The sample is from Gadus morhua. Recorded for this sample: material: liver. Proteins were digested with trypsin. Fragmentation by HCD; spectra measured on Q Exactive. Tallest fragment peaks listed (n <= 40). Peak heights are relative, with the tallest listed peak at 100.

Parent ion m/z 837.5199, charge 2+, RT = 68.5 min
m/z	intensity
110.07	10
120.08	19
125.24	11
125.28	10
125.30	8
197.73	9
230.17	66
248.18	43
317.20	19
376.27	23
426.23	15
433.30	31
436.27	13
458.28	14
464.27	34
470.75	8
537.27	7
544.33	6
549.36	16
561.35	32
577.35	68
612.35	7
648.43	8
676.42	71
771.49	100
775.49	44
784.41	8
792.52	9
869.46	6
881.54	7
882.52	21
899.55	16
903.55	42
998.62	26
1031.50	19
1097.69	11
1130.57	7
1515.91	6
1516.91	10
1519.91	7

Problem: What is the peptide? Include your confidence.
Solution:
1. (tmt)-SFLVVQPIQGK(tmt) | 0.99

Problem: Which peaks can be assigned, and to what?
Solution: y1 +K(tmt) 376.27, y2 +G 433.30, y3 +Q 561.35, y5 +PI 771.49, y6 +Q 899.55, y7 +V 998.62, y8 +V 1097.69, b1 +(tmt)-S 317.20, b2 +F 464.27, b3 +L 577.35, b4 +V 676.42, b5 +V 775.49, b6 +Q 903.55, y3-NH3 544.33, y6-NH3 882.52, a2 436.27, a3 549.36, a4 648.43, F immonium 120.08, whole tag 230.17